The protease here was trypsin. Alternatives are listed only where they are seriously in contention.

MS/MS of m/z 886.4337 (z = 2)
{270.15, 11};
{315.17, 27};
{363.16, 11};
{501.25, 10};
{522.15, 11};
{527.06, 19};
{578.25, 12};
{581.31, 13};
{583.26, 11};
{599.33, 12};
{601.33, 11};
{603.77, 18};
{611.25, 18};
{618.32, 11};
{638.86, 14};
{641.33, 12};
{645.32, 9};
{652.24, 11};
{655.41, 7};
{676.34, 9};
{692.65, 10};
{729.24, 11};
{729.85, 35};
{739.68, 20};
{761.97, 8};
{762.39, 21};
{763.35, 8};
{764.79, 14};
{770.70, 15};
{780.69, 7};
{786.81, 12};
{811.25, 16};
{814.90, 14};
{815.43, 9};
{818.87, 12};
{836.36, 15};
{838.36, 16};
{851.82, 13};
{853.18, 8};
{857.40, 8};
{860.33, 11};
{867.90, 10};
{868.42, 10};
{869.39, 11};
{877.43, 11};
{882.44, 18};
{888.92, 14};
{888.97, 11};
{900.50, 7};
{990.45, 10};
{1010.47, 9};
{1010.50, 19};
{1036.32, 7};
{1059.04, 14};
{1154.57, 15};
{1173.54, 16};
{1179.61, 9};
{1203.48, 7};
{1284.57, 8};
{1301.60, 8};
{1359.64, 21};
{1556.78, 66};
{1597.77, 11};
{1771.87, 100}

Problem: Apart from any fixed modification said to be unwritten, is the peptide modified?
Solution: No modifications to list.

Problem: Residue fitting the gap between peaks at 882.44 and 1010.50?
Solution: The gap amounts to 128.06; the matching residue is glutamine (Q) at residue mass 128.06.

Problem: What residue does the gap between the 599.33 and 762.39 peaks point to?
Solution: Measured gap 163.06 versus residue mass 163.06: a match to tyrosine (Y).

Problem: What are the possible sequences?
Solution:
- GSAVVGQYQTYSEQVR (prob. 99%)

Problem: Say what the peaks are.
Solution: parent (1771.87), y13 (1556.78), b4 (315.17), b8 (762.39), y8 (1010.50), y7 (882.44), y9 (1173.54), b11 (1154.57), b7-18 (581.31), b7 (599.33), y5 (618.32), parent-18(2+) (877.43), b15 (1597.77), y10 (1301.60), y10-17 (1284.57)

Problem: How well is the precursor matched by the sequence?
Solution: The theoretical m/z is 886.4341, which gives an error of -0.5 ppm.

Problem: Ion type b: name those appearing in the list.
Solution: b4, b7, b8, b11 and b15.

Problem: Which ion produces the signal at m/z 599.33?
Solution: Assignment for m/z 599.33: b7, i.e. the first 7 residues (GSAVVGQ), charge 1+.

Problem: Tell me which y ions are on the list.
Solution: y5, y7, y8, y9, y10 and y13.